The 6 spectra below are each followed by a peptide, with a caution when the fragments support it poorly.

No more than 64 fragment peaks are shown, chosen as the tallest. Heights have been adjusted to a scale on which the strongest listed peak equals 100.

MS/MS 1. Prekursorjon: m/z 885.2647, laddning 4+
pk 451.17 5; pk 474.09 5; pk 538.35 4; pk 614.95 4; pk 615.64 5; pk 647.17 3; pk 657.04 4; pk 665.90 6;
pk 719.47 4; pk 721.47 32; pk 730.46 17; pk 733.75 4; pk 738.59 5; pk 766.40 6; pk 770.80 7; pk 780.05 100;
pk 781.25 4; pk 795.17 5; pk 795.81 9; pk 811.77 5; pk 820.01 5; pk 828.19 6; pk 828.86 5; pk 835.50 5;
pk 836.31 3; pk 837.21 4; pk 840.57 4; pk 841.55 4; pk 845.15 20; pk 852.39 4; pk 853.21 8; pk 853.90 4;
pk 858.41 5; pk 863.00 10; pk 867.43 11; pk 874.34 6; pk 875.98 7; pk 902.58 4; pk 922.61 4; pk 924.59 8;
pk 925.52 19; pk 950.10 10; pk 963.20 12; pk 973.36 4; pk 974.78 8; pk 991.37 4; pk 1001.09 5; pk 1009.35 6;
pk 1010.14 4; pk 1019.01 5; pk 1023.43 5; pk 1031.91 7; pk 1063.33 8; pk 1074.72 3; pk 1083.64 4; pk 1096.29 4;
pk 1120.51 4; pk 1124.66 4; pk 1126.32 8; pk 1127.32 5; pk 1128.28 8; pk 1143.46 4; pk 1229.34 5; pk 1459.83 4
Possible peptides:
1. [TMTpro]-APVVGILVLDGHNVPLPEPLEVAHDLSK[TMTpro] as its M+1 isotope 0.99
Molecular formula: C150[13C]14H268N36[15N]4O45
Calculated mass: 3536.0263 Da
Cleavages seen: 7 of 27
Peaks accounted for:
y2 538.35
y4 766.40
b13++ 795.81
b14++ 845.15
y14++ 925.52
b16++ 950.10
b25+++ 963.20
b18++ 1063.33

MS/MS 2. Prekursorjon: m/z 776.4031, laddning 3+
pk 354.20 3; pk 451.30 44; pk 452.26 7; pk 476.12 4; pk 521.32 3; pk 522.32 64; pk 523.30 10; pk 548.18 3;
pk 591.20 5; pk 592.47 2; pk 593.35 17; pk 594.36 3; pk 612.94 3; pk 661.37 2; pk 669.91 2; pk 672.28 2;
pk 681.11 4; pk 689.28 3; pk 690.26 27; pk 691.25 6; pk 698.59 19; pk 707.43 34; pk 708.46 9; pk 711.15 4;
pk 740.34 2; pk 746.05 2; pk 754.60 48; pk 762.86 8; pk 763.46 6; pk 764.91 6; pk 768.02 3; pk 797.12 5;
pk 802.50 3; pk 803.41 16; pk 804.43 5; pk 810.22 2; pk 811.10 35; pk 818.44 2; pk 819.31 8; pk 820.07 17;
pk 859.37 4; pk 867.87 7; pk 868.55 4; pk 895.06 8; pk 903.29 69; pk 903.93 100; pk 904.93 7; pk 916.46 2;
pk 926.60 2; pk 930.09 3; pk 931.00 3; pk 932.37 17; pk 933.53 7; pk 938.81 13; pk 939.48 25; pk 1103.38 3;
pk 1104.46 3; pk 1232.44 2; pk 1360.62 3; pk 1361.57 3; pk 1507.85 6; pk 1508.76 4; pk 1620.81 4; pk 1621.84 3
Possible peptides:
1. [TMTpro]-AEN[Deamidated]SLSDGGPADSVEAAK[TMTpro] 0.50
Peaks accounted for:
y1 451.30
y1 isotope 452.26
y2 522.32
y2 isotope 523.30
y3 593.35
y3 isotope 594.36
b4-H2O 689.28
b4-NH3 690.26
b4-NH3 isotope 691.25
b4 707.43
b4 isotope 708.46
y13++ 754.60
y14++ 811.10
b15++ 867.87
b16++ 903.29
b17-H2O++ 930.09
b17++ 938.81
y13 1507.85
y13 isotope 1508.76
y14 1620.81
y14 isotope 1621.84

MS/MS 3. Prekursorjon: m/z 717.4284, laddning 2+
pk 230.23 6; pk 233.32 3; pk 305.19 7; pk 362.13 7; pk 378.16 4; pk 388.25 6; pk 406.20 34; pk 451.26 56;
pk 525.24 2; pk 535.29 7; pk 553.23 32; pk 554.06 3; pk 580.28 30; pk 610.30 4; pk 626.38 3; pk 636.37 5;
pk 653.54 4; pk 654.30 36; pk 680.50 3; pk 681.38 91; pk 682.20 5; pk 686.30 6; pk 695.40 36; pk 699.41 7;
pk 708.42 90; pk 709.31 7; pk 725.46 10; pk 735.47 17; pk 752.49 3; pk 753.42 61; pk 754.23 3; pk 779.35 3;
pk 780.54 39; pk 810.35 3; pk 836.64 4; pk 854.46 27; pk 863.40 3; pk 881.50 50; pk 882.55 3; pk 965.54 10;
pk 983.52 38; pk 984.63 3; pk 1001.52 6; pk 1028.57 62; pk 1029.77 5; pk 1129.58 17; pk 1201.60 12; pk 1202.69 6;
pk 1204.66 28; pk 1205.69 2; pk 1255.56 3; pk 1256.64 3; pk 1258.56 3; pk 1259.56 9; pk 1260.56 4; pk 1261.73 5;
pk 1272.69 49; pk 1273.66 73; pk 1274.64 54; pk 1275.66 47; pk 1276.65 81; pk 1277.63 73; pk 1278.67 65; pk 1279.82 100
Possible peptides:
1. [TMTpro]-TFTVTEK[TMTpro] 0.99
Molecular formula: C53[13C]14H110N10[15N]4O19
Calculated mass: 1432.8423 Da
Cleavages seen: 6 of 6
Peaks accounted for:
a1 378.16
b1 406.20
y1 451.26
a2 525.24
b2-H2O 535.29
b2 553.23
b2 isotope 554.06
y2 580.28
a3 626.38
b3-H2O 636.37
b3 654.30
y3 681.38
y3 isotope 682.20
p-H2O++ 708.42
a4 725.46
b4-H2O 735.47
b4 753.42
b4 isotope 754.23
y4 780.54
b5 854.46
y5-H2O 863.40
y5 881.50
y5 isotope 882.55
b6-H2O 965.54
b6 983.52
b6 isotope 984.63
y6 1028.57
y6 isotope 1029.77

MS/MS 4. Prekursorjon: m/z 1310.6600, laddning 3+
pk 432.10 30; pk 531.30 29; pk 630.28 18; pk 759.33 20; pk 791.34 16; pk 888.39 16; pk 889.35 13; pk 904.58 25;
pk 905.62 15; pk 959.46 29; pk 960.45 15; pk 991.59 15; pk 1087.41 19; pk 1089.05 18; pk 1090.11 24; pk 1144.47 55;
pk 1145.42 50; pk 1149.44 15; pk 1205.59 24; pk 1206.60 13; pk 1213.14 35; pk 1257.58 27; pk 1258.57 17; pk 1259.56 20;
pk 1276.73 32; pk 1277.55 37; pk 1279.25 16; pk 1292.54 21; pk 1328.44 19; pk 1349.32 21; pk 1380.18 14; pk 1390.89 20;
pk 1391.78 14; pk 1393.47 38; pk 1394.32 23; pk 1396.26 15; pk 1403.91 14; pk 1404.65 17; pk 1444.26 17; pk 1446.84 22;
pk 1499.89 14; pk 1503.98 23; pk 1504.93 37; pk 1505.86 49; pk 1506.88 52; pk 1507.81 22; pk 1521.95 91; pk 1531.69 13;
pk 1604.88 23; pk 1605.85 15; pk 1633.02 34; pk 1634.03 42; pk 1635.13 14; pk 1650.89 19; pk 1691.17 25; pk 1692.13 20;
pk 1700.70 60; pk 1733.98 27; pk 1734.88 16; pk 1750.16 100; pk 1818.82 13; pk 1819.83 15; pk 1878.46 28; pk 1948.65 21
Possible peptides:
1. [TMTpro]-ASGASILSTLAN[Deamidated]LEGEETFEVTM[Oxidation]LGQAEEVVQER 0.55
2. [TMTpro]-ASGASILSTLANLEGEETFEVTM[Oxidation]LGQAEEVVQER as its M+1 isotope 0.05
The 1 Da shift has two readings: isotope or deamidation.
Peaks accounted for for the leading candidate:
y3 432.10
y4 531.30
y5 630.28
y6 759.33
b6 791.34
y7 888.39
b7 904.58
b7 isotope 905.62
y8 959.46
y8 isotope 960.45
b8 or y17++ 991.59
y9 1087.41
b19-H2O++ 1090.11
y10 1144.47
y10 isotope 1145.42
y20++ 1149.44
b10 1205.59
b10 isotope 1206.60
b21++ 1213.14
y11 1257.58
y11 isotope 1258.57
b11 1276.73
b23-H2O++ 1328.44
b24++ 1393.47
y12 1404.65
b13 1504.93
y13 1505.86
y13 isotope 1506.88
b27++ 1521.95
y14 1604.88
y14 isotope 1605.85
b14 1634.03
b14 isotope 1635.13
b29++ 1650.89
b30++ 1700.70
y15 1733.98
y15 isotope 1734.88
b31++ 1750.16
b33++ 1878.46

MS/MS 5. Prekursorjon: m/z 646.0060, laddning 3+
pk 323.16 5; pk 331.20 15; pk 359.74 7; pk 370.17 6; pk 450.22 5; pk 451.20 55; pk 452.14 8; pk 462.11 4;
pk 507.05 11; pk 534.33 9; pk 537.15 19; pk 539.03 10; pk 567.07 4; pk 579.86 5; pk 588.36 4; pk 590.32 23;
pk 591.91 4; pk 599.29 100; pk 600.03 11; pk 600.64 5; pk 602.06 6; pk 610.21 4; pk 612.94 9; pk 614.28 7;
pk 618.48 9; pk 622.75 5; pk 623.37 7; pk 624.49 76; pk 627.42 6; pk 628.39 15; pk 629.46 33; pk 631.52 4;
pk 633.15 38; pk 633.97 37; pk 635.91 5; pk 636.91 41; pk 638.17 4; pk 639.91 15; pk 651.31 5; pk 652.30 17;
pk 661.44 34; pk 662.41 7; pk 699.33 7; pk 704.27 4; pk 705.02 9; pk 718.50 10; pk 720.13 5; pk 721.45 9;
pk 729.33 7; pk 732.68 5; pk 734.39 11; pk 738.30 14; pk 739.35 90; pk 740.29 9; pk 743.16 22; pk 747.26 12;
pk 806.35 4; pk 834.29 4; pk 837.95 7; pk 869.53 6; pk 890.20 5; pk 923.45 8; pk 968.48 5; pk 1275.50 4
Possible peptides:
1. [+304.2071]-SM[+15.9949]LSPSGSC[+47.9847]GPIK[+304.2071] 0.40
Peaks accounted for:
y3++ 331.20
y4++ 359.74
y1 451.20
y1 isotope 452.14
b6++ 462.11
y7++ 507.05
b8++ 534.33
b2 539.03
y9-H2O++ 590.32
y9++ 599.29
a3 624.49
b10-H2O++ 629.46
b10++ 638.17
p-H2O+++ 639.91
b3 652.30
y3 661.44
y3 isotope 662.41
y11++ 699.33
y4 718.50
b4-H2O 721.45
b12-H2O++ 734.39
b4 739.35
b4 isotope 740.29
b12++ 743.16
y5 869.53
b6 923.45
b10 1275.50

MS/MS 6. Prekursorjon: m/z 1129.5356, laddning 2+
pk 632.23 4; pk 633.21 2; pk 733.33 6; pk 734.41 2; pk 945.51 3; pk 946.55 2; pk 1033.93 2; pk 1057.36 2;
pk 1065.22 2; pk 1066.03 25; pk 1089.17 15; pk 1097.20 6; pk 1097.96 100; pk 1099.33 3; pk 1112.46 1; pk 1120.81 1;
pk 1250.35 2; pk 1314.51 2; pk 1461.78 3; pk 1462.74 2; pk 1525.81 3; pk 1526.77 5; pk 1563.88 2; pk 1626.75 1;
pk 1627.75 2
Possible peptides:
1. [TMTpro]-NNVTPDM[Dioxidation]M[Oxidation]EEMYK[TMTpro] 0.15
2. [TMTpro]-NNVTPDMM[Dioxidation]EEM[Oxidation]YK[TMTpro] 0.15
3. [TMTpro]-NNVTPDM[Dioxidation]MEEM[Oxidation]YK[TMTpro] 0.10
Too few site-determining ions to place the modification firmly.
Peaks accounted for for the leading candidate:
b3 632.23
b3 isotope 633.21
b4 733.33
b4 isotope 734.41
b6 945.51
b6 isotope 946.55
y9 1525.81
b11-NH3 1627.75

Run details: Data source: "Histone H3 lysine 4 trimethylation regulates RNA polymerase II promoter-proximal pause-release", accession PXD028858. In terms of species, the sample is from Mus musculus. Cell lysates immunoprecipitated with anti-RNAPII (8WG16) or IgG, on-bead trypsin/LysC digestion, TMTpro labelling, pooled, high-pH reversed-phase fractionation into 4 fractions plus unfractionated; nanoAcquity LC on Orbitrap Fusion Lumos. The sample: strain: E14 embryonic stem cells, DPY30-mAID; material: cells; extract: immunoprecipitate; mixed conditions: vehicle (DMSO) 0 h and auxin 8 h; anti-RNA polymerase II and IgG control pull-downs. Digestion was done with trypsin. These are CID spectra acquired on Orbitrap Fusion Lumos. Low-resolution MS/MS; allow 0.5 m/z on fragment masses.